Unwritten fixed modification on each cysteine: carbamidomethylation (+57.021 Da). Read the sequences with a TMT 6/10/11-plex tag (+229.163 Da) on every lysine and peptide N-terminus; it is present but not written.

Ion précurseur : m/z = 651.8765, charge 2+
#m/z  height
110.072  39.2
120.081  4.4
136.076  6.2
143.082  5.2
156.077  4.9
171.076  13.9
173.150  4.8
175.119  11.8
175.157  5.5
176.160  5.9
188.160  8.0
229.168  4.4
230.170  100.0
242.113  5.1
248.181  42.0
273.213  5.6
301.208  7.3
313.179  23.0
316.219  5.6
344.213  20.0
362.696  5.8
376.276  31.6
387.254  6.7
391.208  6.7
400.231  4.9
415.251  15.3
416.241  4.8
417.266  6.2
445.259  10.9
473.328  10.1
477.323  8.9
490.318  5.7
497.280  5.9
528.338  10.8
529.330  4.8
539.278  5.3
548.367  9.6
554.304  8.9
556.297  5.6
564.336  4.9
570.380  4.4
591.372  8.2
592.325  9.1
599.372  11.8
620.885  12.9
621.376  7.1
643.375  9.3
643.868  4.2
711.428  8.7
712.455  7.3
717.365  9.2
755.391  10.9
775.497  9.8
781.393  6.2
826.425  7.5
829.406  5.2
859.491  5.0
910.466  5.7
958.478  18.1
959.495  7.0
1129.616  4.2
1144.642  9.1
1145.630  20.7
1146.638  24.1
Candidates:
#1 NTFYATK (high)
Calculated monoisotopic mass: 1301.7385 Da | Error: -0.1 ppm | Backbone bonds with an ion: 6 of 6 | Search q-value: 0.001 | Source protein: Stress-70 protein, mitochondrial (HSPA9, P38646) | Protein positions: 115-121 | Neutral mass: 1301.738 Da
Fragment matches:
* 376.276 = y1
* 477.323 = y2
* 548.367 = y3
* 711.428 = y4
* 344.213 = b1
* 445.259 = b2
* 592.325 = b3
* 755.391 = b4
* 826.425 = b5
* 910.466 = b6-NH3
* 316.219 = a1
* 417.266 = a2
* 564.336 = a3
* 643.375 = p-NH3²⁺
* 120.081 = imm F
* 136.076 = imm Y
* 230.170 = tag ion

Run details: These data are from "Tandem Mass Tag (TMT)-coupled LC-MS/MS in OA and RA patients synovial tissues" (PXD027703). The sample material stems from Homo sapiens. Recorded for this sample: run type: fraction series; material: synovial tissue; mixed groups: rheumatoid arthritis pools and osteoarthritis pools; extract: high pH reversed-phase peptide fraction. The enzyme used for digestion was trypsin. Instrument and fragmentation method: Q Exactive, HCD.